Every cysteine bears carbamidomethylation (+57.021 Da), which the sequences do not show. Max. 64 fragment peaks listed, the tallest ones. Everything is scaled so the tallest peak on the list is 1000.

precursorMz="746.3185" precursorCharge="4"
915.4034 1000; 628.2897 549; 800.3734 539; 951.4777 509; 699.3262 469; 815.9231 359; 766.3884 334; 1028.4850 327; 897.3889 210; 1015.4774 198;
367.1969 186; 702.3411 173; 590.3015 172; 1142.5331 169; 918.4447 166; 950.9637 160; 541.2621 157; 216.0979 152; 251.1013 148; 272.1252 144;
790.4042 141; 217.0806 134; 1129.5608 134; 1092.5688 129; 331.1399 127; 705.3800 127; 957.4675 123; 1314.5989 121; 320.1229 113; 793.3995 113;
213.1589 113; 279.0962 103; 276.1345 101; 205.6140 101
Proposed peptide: GNGFDYFQSASESDYATNLDTASSSGYK, probability 90%
Mods: none; Molecular formula: C128H180N32O51; Calculated mass: 2981.2475 Da; Intensity explained: 57%; Protein match: BMP family protein (lpp, Q4U3W7); Measured neutral mass: 2981.245 Da; Residues whose order the peaks leave open: G1-Y15, A16-T17, G26-K28
Peak identities:
915.4034 1000 = y9+; 628.2897 549 = y6+; 800.3734 539 = y8+; 951.4777 509 = ?; 699.3262 469 = y7+; 815.9231 359 = ?; 766.3884 334 = ?; 1028.4850 327 = y10+; 897.3889 210 = y9-H2O+; 1015.4774 198 = ?;
367.1969 186 = y3+; 702.3411 173 = ?; 590.3015 172 = ?; 1142.5331 169 = y11+; 918.4447 166 = ?; 950.9637 160 = ?; 541.2621 157 = y5+; 216.0979 152 = int. QS; 251.1013 148 = int. DY-CO; 272.1252 144 = ?;
790.4042 141 = ?; 217.0806 134 = int. SE; 1129.5608 134 = ?; 1092.5688 129 = ?; 331.1399 127 = ?; 705.3800 127 = ?; 957.4675 123 = ?; 1314.5989 121 = y13+; 320.1229 113 = int. GFD; 793.3995 113 = ?;
213.1589 113 = ?; 279.0962 103 = int. DY; 276.1345 101 = int. FQ; 205.6140 101 = ?

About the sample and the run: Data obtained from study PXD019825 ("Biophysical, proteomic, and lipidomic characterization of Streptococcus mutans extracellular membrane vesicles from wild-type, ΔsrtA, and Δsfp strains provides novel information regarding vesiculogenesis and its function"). The biological material was derived from Streptococcus mutans serotype C. Recorded for this sample: material: cytoplasmic membrane; medium: Terleckyj defined medium; genotype: srtA deletion. Proteins were subjected to digestion with trypsin. Instrument for these spectra: Q Exactive HF.